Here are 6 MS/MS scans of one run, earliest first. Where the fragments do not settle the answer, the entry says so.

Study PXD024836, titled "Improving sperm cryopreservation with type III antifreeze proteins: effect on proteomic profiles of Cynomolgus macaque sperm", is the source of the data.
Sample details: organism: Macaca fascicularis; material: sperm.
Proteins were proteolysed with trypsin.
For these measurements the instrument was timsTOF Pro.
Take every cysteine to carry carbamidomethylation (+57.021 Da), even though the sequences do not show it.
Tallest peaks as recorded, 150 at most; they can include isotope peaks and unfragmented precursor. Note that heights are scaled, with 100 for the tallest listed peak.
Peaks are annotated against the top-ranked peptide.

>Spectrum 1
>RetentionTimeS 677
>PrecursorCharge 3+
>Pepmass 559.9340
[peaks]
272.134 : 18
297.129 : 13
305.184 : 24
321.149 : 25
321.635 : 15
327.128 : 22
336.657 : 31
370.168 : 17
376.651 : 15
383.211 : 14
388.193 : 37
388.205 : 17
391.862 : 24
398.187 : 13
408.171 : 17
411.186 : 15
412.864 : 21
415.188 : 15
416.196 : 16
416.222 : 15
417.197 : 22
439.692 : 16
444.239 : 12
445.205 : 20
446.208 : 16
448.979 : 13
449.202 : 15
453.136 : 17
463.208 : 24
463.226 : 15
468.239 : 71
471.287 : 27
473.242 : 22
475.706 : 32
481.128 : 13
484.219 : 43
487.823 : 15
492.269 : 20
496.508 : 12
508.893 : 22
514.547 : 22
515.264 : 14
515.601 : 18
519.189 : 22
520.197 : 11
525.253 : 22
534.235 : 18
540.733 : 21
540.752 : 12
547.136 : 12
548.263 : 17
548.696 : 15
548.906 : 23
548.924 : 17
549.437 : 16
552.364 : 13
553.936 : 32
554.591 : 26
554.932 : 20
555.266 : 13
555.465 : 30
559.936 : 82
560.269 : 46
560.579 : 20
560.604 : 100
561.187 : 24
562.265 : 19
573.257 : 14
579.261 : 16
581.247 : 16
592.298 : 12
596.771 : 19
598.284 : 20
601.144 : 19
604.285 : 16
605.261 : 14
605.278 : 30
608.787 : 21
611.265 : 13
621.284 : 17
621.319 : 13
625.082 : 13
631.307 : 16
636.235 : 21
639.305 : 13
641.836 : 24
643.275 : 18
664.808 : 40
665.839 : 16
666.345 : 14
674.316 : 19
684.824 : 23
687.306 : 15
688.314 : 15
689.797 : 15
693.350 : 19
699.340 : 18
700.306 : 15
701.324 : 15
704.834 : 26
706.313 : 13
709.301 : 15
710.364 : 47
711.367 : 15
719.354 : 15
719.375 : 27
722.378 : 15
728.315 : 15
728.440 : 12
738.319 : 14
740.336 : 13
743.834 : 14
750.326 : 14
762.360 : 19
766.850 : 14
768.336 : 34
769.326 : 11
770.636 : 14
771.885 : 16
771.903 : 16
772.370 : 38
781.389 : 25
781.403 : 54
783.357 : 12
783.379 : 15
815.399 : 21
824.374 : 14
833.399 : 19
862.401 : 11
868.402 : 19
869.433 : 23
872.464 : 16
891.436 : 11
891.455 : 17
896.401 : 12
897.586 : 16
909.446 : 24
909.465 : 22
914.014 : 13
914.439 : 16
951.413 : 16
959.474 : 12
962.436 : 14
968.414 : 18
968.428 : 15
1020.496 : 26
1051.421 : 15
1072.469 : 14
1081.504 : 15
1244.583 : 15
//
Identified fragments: 305.184 y3, 468.239 y4, 710.364 y6, 781.403 y7, 909.465 y8, 631.307 y11²⁺, 704.834 y12²⁺, 769.326 b7, 449.202 b8²⁺, 968.428 b9, 1081.504 b10, 687.306 b12²⁺, 693.350 y6-NH3, 891.455 y8-H2O, 1020.496 y9-NH3, 1244.583 y11-NH3, 376.651 b7-NH3²⁺, 951.413 b9-NH3, 475.706 b9-H2O²⁺, 596.771 b11-H2O²⁺, 553.936 prec-H2O³⁺, 711.367 y6+i
Peptide: Q(-17.03)GTFHSQQALEYGTK [unlikely]
Neutral mass: 1676.780 Da

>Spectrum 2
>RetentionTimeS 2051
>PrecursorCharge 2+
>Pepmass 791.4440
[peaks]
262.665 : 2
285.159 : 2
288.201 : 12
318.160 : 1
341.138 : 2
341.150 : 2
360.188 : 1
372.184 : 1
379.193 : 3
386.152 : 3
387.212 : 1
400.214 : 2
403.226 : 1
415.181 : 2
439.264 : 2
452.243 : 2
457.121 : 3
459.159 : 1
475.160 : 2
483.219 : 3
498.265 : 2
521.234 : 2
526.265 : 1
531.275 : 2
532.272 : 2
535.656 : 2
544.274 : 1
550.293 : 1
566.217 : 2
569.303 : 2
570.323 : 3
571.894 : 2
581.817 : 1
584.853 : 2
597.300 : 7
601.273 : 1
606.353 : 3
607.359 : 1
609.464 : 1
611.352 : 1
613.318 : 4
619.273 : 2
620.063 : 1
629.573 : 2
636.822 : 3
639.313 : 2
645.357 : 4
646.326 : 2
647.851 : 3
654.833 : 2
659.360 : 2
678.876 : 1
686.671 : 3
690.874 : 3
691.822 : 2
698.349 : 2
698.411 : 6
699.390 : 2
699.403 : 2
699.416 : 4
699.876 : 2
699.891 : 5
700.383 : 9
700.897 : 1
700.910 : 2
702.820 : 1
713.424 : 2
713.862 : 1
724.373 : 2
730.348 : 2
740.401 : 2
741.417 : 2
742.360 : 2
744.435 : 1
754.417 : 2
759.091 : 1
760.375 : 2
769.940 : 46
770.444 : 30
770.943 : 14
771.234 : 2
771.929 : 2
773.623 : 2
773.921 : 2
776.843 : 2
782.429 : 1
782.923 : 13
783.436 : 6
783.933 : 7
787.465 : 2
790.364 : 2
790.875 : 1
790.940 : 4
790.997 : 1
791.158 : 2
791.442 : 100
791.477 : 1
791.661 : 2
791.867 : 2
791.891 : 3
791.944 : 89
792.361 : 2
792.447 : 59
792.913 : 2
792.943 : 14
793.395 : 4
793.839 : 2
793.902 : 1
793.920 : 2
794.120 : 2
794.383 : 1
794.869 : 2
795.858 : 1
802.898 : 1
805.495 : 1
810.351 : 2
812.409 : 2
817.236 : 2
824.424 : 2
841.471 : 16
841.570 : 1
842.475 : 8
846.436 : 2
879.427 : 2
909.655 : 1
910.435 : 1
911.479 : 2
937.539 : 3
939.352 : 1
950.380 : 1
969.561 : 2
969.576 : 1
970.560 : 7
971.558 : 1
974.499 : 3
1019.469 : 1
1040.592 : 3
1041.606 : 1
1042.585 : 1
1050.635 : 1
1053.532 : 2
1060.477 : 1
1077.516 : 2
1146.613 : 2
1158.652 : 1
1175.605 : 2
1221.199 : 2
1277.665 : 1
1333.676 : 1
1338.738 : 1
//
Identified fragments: 288.201 y2, 403.226 y3, 532.272 y4, 645.357 y5, 841.471 y7, 969.561 y8, 1040.592 y9, 606.353 y10²⁺, 699.390 y12²⁺, 613.318 b6, 741.417 b7, 937.539 b9, 1050.635 b10, 647.851 b12²⁺, 690.874 y12-NH3²⁺, 581.817 b11-NH3²⁺, 1277.665 b12-NH3, 713.424 a7, 782.429 prec-H2O²⁺, 782.923 prec-NH3²⁺, 791.442 prec²⁺, 372.184 internal EK(+43.01)A, 842.475 y7+i
Peptide: ALGEK(+43.01)AKPVLEDLR [likely]; else (+43.01)-ALGEKAKPVLEDLR [unlikely]
Neutral mass: 1580.873 Da

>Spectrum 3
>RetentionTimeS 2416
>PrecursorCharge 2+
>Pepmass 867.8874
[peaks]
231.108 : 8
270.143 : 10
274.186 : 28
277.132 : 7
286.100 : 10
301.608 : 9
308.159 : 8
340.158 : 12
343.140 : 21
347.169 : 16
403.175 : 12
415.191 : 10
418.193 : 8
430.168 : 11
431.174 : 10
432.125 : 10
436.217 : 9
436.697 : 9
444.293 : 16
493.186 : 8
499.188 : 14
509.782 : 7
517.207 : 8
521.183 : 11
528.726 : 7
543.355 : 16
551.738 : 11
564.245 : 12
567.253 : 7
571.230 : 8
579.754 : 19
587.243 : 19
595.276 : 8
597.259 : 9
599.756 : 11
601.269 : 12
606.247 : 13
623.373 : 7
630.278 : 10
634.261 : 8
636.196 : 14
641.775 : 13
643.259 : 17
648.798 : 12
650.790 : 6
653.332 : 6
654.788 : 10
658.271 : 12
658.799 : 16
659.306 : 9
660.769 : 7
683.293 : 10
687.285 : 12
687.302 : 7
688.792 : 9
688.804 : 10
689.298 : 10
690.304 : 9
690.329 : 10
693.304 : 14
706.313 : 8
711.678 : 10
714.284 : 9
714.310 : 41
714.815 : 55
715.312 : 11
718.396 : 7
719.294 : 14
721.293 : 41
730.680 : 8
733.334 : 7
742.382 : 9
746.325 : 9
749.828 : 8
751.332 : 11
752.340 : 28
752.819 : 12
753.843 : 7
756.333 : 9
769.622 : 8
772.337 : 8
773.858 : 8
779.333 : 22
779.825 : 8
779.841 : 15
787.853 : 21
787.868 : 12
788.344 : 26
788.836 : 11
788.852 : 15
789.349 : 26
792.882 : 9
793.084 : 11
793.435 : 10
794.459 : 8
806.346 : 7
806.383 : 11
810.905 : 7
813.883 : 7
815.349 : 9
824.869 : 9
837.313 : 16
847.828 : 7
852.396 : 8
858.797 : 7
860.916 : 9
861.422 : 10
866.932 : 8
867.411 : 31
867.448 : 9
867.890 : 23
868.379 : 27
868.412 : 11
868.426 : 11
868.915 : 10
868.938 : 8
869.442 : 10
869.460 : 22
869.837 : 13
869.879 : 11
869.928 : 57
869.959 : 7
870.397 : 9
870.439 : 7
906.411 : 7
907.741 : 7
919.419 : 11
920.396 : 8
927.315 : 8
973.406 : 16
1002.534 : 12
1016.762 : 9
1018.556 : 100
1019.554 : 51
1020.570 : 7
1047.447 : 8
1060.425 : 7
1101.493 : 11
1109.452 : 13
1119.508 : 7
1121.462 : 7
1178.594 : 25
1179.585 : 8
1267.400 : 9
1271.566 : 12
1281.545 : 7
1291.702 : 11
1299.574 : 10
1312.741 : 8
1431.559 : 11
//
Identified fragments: 308.159 y3, 436.217 y4, 643.259 b5, 1299.574 b12, 787.853 b14²⁺, 641.775 b12-NH3²⁺, 779.333 b14-NH3²⁺, 867.890 prec²⁺, 779.841 b14-NH3²⁺+i
Peptide: TPHCFLTDQGAAQFAA [likely]
Neutral mass: 1733.760 Da

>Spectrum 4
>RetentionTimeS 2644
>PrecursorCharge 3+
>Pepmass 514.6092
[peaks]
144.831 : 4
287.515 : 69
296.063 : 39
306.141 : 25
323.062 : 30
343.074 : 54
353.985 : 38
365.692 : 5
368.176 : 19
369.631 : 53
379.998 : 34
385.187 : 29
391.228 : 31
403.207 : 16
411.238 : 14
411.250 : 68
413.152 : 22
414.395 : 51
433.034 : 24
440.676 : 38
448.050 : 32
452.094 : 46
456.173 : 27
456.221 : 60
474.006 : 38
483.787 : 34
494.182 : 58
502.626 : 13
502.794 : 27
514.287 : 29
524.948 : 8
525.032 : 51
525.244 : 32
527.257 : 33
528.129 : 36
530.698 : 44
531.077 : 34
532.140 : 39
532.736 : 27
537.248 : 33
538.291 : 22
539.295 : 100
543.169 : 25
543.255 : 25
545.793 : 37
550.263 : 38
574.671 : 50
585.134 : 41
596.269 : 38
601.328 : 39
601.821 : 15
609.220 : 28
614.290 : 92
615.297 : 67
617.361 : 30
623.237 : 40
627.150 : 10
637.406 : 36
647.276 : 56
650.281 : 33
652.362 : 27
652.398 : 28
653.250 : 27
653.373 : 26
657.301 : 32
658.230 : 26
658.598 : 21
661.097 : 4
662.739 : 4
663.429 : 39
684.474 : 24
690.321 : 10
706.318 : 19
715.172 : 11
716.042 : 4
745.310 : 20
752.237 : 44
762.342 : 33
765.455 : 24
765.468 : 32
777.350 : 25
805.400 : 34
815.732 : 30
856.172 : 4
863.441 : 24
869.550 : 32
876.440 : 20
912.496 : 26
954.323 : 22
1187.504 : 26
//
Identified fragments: 411.250 y3, 539.295 y4, 765.468 y6, 543.255 b6, 614.290 b7, 777.350 b8, 525.244 b6-H2O, 596.269 b7-H2O, 615.297 b7+i
Peptide: SAT(-18.01)MVAAYLIQVHR [unlikely]; else S(-18.01)ATMVAAYLIQVHR [unlikely]
Neutral mass: 1540.806 Da

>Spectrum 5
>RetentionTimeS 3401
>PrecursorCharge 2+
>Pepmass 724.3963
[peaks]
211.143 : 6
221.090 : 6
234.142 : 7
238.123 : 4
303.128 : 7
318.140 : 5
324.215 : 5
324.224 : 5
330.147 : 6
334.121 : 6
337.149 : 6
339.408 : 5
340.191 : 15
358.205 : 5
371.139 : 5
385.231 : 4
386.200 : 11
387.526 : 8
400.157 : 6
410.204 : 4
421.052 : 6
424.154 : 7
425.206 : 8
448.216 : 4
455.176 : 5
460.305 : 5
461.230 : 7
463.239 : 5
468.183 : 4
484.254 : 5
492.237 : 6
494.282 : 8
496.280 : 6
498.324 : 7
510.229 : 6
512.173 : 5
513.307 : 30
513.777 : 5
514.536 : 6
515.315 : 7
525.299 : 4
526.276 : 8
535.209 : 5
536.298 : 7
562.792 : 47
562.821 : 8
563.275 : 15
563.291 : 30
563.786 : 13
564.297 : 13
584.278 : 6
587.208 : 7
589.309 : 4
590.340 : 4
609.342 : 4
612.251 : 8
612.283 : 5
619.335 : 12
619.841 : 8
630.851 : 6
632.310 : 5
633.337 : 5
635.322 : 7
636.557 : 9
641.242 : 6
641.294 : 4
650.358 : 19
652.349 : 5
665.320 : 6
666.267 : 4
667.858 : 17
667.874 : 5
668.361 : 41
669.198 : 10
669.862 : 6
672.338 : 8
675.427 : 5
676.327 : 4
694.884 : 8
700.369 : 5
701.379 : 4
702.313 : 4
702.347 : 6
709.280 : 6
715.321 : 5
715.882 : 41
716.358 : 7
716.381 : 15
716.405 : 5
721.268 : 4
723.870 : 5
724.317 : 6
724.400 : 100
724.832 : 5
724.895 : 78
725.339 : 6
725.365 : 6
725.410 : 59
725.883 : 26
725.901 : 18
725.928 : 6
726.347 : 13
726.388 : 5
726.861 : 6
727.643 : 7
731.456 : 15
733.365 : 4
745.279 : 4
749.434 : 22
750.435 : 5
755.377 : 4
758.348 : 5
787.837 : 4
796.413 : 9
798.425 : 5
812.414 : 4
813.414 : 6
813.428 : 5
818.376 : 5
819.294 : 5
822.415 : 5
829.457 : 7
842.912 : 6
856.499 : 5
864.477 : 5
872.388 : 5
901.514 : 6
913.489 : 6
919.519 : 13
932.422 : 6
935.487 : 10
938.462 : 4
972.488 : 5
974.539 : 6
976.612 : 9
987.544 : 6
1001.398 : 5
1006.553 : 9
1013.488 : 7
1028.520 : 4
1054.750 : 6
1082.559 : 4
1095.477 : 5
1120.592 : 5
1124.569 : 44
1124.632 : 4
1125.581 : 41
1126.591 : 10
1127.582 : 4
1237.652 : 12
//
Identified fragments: 513.307 y4, 650.358 y5, 749.434 y6, 1124.569 y9, 562.792 y9²⁺, 1237.652 y10, 619.335 y10²⁺, 667.858 y11²⁺, 211.143 b2, 324.224 b3, 536.298 b5, 798.425 b7, 935.487 b8, 496.280 y4-NH3, 633.337 y5-NH3, 715.882 prec-NH3²⁺, 724.400 prec²⁺, 563.291 y9²⁺+i, 619.841 y10²⁺+i, 716.381 prec-NH3²⁺+i, 724.895 prec²⁺+i, 750.435 y6+i, 1125.581 y9+i, 1126.591 y9+2i
Peptide: LPLPDYVHPQLR [confident]
Error: -14.0 ppm; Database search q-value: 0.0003; Neutral mass: 1446.778 Da; Order taken from the database: P4-D5, P9-R12

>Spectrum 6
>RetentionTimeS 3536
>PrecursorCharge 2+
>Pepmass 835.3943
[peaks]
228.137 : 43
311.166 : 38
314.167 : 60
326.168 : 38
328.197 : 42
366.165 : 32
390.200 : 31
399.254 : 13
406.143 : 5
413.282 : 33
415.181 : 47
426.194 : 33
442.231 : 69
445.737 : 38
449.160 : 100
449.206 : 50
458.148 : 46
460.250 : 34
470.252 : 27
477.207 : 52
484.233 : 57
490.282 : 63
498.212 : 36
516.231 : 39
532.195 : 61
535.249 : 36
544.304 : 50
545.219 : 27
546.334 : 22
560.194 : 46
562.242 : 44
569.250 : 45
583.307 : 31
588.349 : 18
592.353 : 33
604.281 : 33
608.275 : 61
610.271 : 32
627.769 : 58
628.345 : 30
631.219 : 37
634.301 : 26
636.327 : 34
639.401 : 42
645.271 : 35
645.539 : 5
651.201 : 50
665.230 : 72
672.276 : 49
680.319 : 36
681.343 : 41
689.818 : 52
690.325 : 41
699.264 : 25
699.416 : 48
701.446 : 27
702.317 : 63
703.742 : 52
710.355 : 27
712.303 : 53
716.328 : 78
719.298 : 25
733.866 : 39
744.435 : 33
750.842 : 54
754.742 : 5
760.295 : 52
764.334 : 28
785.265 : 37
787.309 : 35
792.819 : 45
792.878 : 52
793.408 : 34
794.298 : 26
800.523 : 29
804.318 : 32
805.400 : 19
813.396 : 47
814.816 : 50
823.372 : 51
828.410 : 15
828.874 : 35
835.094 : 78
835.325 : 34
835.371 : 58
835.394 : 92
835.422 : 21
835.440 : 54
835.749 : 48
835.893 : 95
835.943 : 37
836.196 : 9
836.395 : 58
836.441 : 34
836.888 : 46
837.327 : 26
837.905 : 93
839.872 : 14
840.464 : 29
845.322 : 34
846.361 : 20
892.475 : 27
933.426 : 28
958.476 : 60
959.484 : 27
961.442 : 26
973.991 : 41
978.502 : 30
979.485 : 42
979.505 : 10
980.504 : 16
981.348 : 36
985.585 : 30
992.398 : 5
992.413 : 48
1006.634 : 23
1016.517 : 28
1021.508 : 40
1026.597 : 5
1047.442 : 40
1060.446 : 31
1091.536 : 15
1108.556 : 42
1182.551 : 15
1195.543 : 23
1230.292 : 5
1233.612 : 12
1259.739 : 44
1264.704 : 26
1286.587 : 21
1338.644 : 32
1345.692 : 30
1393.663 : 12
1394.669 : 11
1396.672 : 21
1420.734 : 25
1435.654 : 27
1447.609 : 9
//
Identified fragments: 793.408 y7, 892.475 y8, 979.485 y9, 1108.556 y10, 1393.663 y13, 449.160 b4, 562.242 b5, 992.413 b9, 1091.536 y10-NH3, 835.394 prec²⁺, 1394.669 y13+i
Peptide: FEGDIESVDLAEFAK [possible]
Neutral mass: 1668.774 Da